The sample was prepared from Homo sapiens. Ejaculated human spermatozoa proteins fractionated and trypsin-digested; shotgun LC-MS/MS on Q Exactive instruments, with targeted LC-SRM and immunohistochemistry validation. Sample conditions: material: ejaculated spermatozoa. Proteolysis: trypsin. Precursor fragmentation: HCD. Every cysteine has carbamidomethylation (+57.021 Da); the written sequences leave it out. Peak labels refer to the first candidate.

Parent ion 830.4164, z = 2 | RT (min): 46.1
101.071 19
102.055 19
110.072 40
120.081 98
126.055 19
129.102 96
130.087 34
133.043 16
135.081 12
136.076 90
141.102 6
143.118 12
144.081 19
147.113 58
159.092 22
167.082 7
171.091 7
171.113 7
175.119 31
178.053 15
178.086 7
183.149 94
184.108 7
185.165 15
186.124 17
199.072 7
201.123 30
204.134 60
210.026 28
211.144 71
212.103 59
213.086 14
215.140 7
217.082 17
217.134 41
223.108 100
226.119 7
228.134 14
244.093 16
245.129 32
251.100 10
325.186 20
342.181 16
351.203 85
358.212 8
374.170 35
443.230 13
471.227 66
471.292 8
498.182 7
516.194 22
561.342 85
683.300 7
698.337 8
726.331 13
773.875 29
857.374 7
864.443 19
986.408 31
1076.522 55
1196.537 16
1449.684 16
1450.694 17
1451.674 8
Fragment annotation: 147.113 = y1 +K, 204.134 = y2 +G, 351.203 = y3 +F, 561.342 = y5 +PI, 864.443 = y8 +SSE, 1076.522 = y10 +PD, 1449.684 = y13 +PFE, 773.875 = y14^2+ +P, 211.144 = b2 +LP, 1196.537 = b11, 129.102 = y1-H2O, 130.087 = y1-NH3, 186.124 = y2-H2O, 183.149 = a2, 342.181 = int(PPF), 358.212 = int(PIF), 374.170 = int(PFE), 471.227 = int(PPFE), 516.194 = int(PDSSE), 683.300 = int(PPFEPD), 102.055 = imm(E), 120.081 = imm(F), 1450.694 = y13 isotope
Putative peptide: LPPFEPDSSEPIFGK (99%)
Mods: none
Formula: C78H114N16O24
Calculated mass: 1658.8192 Da
Precursor mass error: -0.6 ppm
Intensity explained: 55%
Backbone bonds with an ion: 9 of 14
Protein: Coiled-coil domain-containing protein 81 (CCDC81, Q6ZN84)
Species: Homo sapiens